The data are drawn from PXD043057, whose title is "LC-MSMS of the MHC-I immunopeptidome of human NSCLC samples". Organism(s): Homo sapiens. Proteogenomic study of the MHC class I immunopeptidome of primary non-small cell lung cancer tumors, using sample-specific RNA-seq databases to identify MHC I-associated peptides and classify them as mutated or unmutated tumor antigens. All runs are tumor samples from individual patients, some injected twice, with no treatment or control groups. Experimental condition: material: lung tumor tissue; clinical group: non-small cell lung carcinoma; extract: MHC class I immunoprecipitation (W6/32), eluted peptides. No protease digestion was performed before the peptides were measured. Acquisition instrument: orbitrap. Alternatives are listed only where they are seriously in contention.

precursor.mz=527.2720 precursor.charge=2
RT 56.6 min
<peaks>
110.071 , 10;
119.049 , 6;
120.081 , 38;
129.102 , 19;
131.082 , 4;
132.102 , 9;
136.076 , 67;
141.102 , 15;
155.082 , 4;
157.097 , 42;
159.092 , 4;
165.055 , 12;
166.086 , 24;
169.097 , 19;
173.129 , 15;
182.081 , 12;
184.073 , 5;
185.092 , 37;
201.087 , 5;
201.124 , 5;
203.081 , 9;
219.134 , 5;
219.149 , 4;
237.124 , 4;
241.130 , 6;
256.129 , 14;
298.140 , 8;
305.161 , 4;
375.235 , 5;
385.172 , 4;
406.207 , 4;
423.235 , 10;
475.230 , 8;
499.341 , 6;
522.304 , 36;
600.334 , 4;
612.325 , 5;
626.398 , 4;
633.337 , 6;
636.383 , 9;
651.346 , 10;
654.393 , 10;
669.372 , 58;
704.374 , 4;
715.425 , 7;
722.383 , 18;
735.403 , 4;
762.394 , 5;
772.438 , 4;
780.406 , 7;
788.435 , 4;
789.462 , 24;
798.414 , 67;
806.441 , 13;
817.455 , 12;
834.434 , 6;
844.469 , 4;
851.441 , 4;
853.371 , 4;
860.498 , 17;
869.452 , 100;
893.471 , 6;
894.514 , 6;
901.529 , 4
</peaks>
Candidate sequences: {"SPAEFVTRF": "99%"}
Formula: C49H72N12O14 | Calculated mass: 1052.5291 Da | Mass error: +0.3 ppm | Explained intensity: 57% | Neutral mass: 1052.529 Da
Identified fragments: y1 at 166.086 | y3 at 423.235 | y4 at 522.304 | y5 at 669.372 | y6 at 798.414 | y7 at 869.452 | b2 at 185.092 | b3 at 256.129 | b4 at 385.172 | y2-NH3 at 305.161 | y3-NH3 at 406.207 | y6-H2O at 780.406 | y7-H2O at 851.441 | a2 at 157.097 | int. PA-CO at 141.102 | int. PA at 169.097 | int. VT-CO at 173.129 | int. AE at 201.087 | int. VT at 201.124 | int. PAE at 298.140 | imm F at 120.081